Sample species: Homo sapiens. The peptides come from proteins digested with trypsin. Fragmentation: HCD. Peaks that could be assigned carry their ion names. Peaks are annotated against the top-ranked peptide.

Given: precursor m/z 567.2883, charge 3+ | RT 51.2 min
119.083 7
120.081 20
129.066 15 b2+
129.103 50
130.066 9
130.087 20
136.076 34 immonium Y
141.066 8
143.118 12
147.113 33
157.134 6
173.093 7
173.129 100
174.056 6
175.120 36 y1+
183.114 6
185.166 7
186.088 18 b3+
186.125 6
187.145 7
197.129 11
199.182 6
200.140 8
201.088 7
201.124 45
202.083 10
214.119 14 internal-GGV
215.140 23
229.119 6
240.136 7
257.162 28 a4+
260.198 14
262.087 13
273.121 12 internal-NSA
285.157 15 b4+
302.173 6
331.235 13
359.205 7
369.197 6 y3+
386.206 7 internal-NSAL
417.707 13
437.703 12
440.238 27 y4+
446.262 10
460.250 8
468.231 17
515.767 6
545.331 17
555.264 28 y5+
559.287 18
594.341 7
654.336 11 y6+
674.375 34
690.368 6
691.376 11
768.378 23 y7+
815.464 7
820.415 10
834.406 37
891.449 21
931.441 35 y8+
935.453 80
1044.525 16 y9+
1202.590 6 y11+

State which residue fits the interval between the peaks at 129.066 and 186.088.
Gap 57.022: glycine (G), residue mass 57.021.

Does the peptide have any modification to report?
No, none to report.

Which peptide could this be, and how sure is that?
AGGVVNSALYNVDAGHR
Certainty: very high

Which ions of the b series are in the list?
b2, b3 and b4.

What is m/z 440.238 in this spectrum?
Peak m/z 440.238 -> y4+: the last 4 residues (AGHR), charge 1+.